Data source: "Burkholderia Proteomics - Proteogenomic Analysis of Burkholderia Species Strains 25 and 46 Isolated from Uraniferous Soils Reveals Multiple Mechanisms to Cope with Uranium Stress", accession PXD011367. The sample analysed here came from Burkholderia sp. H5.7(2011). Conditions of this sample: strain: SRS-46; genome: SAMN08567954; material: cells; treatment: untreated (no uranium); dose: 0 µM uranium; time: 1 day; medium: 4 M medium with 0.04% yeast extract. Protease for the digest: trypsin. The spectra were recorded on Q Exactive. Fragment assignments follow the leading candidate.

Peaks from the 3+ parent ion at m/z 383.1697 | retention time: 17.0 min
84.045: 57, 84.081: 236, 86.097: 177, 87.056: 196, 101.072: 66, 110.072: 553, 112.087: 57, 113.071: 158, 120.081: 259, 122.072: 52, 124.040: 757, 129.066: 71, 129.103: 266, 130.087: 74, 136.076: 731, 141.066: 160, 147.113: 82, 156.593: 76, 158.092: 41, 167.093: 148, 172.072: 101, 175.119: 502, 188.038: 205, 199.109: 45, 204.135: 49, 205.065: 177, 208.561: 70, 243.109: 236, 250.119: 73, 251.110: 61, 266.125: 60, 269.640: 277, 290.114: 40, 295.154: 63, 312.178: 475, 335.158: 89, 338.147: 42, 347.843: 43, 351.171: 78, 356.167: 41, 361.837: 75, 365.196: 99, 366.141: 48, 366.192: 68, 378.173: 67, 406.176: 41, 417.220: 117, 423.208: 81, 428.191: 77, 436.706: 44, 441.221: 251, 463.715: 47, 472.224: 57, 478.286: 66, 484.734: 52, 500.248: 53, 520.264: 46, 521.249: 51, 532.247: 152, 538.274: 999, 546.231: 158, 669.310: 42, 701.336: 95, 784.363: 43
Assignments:
y4	538.274
imm(Y)	136.076
imm(H)	110.072
y1	175.119
y2	312.178
y4++	269.640
y3	441.221
internal-AGN	243.109
imm(N)	87.056
b2	205.065
b2-CH4SO	141.066
b6-CH4SO	546.231
internal-GN	172.072
y5	701.336
y3-H2O	423.208
y5++	351.171
y7-NH3++	428.191
y2++	156.593
parent-CH4SO+++	361.837
internal-AG	129.066
internal-AG-CO	101.072
y2-NH3	295.154
imm(R-NH3)	112.087
y8++	472.224
imm(E-H2O)	84.045
y4-NH3	521.249
y8-NH3++	463.715
y4-H2O	520.264
y7++	436.706
y1-NH3	158.092
internal-AGNY	406.176
Hits:
1. GM(+15.99)AGNYPEHR 99%
PTMs: oxidation on M2
Elemental formula: C47H70N16O16S
Intensity explained: 61%
Observed mass: 1146.487 Da